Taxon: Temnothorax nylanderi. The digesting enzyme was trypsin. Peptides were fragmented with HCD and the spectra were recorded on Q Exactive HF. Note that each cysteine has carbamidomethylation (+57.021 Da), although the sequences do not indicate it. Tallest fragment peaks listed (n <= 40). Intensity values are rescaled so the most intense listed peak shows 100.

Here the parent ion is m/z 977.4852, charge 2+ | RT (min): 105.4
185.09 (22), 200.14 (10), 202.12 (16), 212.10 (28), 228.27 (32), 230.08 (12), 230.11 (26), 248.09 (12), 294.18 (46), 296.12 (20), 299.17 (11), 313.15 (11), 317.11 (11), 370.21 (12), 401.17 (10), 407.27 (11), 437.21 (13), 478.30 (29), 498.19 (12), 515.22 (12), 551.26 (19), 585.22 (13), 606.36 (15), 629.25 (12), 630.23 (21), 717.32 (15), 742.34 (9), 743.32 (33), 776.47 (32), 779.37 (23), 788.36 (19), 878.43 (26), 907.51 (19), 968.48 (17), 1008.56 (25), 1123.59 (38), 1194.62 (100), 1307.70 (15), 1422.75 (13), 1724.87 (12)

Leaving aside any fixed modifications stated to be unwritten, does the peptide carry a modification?
No modifications to list.

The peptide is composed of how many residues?
The peptide is 18 residues long.

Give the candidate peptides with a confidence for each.
* QTTSDNIADTMGLQAIFK (99%)

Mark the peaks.
  202.12 a2
  212.10 b2-H2O
  230.08 internal-DN
  230.11 b2
  294.18 y2
  299.17 internal-NIA
  313.15 b3-H2O
  317.11 internal-SDN
  370.21 internal-GLQA
  401.17 b4-NH3
  407.27 y3
  478.30 y4
  515.22 b5-H2O
  606.36 y5
  629.25 b6-H2O
  630.23 b6-NH3
  742.34 b7-H2O
  743.32 b7-NH3
  776.47 y7
  907.51 y8
  968.48 precursor-H2O++
  1008.56 y9
  1123.59 y10
  1194.62 y11
  1307.70 y12
  1724.87 y16

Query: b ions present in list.
b2.